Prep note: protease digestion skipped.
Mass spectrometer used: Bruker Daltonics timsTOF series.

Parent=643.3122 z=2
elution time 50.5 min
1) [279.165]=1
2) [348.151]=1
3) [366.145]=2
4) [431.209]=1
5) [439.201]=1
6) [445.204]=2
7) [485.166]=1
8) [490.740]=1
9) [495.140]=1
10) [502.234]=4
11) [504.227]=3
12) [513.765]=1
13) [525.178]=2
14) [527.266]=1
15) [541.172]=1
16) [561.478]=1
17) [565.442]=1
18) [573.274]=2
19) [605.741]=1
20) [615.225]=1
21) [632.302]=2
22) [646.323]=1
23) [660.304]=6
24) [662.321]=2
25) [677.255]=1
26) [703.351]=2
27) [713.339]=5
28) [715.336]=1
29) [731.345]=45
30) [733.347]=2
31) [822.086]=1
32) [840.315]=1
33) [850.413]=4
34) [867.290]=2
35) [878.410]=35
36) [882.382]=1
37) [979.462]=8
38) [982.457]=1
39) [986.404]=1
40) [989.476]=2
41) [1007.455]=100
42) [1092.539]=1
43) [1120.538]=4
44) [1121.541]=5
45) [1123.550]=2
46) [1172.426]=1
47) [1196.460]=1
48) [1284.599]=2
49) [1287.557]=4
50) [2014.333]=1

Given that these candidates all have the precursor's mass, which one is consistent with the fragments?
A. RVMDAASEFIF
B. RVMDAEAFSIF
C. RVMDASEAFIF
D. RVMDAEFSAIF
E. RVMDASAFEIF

E
Series b and y, matched ions: 8 for A, 7 for B, 8 for C, 7 for D and 10 for E.

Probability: 0.99
Assigned peaks:
279.165,y2
348.151,AFE internal
502.234,b4
504.227,b9^2
573.274,b5
632.302,a6
660.304,b6
703.351,a7
713.339,y6
731.345,b7
850.413,a8
878.410,b8
979.462,a9
1007.455,b9
1092.539,a10
1120.538,b10
1121.541,b10 M+1